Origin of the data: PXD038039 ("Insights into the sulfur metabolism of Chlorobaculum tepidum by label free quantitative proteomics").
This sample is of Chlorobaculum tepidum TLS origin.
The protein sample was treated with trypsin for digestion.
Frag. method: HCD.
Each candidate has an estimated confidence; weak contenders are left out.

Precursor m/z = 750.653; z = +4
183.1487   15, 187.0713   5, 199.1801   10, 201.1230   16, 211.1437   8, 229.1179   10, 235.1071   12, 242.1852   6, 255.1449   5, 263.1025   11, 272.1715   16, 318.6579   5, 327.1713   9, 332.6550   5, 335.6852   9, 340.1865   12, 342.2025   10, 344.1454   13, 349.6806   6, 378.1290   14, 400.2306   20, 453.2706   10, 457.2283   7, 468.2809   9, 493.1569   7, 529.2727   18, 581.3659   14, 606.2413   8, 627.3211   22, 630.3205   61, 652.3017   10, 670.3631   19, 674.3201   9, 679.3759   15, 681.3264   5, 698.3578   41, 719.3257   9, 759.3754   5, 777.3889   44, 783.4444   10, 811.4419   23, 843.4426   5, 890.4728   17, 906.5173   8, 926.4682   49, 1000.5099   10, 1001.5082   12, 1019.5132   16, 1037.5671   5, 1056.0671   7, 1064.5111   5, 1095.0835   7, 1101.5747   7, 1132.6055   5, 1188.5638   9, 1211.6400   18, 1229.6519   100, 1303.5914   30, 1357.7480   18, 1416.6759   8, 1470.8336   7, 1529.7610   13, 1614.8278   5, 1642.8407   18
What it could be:
1. LRENNALDFDDLLIKPIELFTEQPR | firm, 99%
Chemical formula: C135H215N35O42
Theoretical neutral mass: 2998.5764 Da
Share of listed intensity explained: 87%
Bonds covered: 18 of 24
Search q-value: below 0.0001
Protein match: DNA 3'-5' helicase (uvrD, Q8KFI3)
Measured neutral mass: 2998.583 Da
Stretches of unproven order: L1-N5, F9-D10, P24-R25
Assigned peaks:
* 183.1487 = int(PI-28)
* 201.1230 = int(LD-28)
* 211.1437 = int(PI)
* 229.1179 = int(LD)
* 235.1071 = int(DF-28)
* 242.1852 = int(IK)
* 255.1449 = y2-17
* 263.1025 = int(DF)
* 272.1715 = y2
* 340.1865 = int(PIE)
* 342.2025 = int(DLL)
* 344.1454 = int(DDL)
* 349.6806 = b6(2+)
* 378.1290 = int(DFD)
* 400.2306 = y3
* 453.2706 = int(PIEL)
* 457.2283 = int(DDLL)
* 468.2809 = int(KPIE)
* 493.1569 = int(DFDD)
* 529.2727 = y4
* 627.3211 = b5
* 630.3205 = y5
* 652.3017 = b11(2+)
* 670.3631 = a6
* 679.3759 = y11(2+)
* 681.3264 = b6-17
* 698.3578 = b6
* 759.3754 = y6-18
* 777.3889 = y6
* 783.4444 = a7
* 811.4419 = b7
* 890.4728 = y7
* 906.5173 = y15(2+)
* 926.4682 = b8
* 1001.5082 = y8-18
* 1019.5132 = y8
* 1037.5671 = y17(2+)
* 1095.0835 = y18(2+)
* 1132.6055 = y9
* 1188.5638 = b10
* 1211.6400 = y10-18
* 1229.6519 = y10
* 1303.5914 = b11
* 1357.7480 = y11
* 1416.6759 = b12
* 1470.8336 = y12
* 1529.7610 = b13
* 1642.8407 = b14